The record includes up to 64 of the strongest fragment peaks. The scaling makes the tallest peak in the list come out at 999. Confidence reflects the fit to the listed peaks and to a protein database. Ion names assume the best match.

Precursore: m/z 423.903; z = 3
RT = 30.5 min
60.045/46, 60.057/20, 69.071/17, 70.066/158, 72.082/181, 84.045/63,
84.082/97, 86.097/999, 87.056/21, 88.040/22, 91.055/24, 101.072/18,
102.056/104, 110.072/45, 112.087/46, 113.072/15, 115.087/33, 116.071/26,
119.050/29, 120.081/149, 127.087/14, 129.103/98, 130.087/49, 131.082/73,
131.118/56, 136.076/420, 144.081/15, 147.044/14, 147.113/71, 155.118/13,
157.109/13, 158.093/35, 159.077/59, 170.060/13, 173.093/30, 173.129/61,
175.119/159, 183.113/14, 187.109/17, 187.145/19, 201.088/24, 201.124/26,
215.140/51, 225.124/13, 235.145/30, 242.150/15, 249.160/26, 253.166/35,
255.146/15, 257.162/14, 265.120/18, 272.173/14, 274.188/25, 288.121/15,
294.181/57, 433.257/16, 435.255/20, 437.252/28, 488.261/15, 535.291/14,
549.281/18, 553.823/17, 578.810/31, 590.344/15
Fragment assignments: 175.119 [y(1)+], 274.188 [y(2)+], 437.252 [y(3)+], 553.823 [y(9)++], 433.257 [b(3)+], 157.109 [y(1)-H2O+], 158.093 [y(1)-NH3+], 257.162 [y(2)-NH3+], 249.160 [a(2)+], 131.082 [int. SA-CO], 159.077 [int. SA], 173.093 [int. AE-CO], 173.129 [int. LS-CO], 183.113 [int. LS-H2O], 201.088 [int. AE], 201.124 [int. LS], 288.121 [int. SAE], 60.045 [Imm-S], 72.082 [Imm-V], 84.045 [Imm-E-H2O], 86.097 [Imm-L/I], 102.056 [Imm-E], 112.087 [Imm-R-NH3], 136.076 [Imm-Y]
Putative peptide: YLRLSAEYVR [fair, 70%]; or LSAEYVRLYR [speculative, 25%]

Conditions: Protease for the digest: trypsin. Fragmentation type: HCD.